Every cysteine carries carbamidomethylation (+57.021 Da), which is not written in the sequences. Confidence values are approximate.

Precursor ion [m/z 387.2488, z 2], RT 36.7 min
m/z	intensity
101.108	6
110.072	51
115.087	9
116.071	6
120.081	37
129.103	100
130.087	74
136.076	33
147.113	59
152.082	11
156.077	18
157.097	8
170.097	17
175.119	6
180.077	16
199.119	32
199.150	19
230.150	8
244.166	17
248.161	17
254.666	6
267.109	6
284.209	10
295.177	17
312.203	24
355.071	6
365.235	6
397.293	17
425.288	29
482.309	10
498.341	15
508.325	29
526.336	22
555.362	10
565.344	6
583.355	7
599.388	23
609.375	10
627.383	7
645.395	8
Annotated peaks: 147.113: y_1 +K, 248.161: y_2 +T, 645.395: y_6, 425.288: b_4, 526.336: b_5 +T, 627.383: b_6 +T, 129.103: y_1-H2O, 130.087: y_1-NH3, 230.150: y_2-H2O, 508.325: b_5-H2O, 254.666: b_5-H2O(2+), 609.375: b_6-H2O, 101.108: a_1, 397.293: a_4, 498.341: a_5, 599.388: a_6
Interpretation: KKAPTTK
Chance of being right: 50%
Other candidates: KVQIGTK, probability 35%
Another sequence also explains some of the peaks.
Neutral mass: 772.483 Da

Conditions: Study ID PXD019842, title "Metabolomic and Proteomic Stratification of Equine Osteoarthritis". The sample analysed here came from Equus caballus. Conditions of this sample: material: synovial fluid; extract: ProteoMiner depleted. The proteins underwent trypsin digestion. Which instrument? Q Exactive.